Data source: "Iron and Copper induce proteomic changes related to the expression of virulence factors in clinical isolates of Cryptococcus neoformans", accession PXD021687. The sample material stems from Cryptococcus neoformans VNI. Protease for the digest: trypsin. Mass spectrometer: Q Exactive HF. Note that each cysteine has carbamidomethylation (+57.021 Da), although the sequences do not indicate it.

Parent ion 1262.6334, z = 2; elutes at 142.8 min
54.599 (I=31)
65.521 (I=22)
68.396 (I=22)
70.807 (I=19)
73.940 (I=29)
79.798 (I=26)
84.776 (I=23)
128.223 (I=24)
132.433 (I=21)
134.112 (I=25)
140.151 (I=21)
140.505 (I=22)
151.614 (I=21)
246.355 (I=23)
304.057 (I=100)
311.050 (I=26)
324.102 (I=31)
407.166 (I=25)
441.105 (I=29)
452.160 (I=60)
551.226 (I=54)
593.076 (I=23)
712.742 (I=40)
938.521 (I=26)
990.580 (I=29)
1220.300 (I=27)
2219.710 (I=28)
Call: YCQVGTFPIGIDPNQFIEGLQK [uncertain, 60%]
Precursor neutral mass: 2523.252 Da
Fragment matches: b3 452.160; b4 551.226; b2 324.102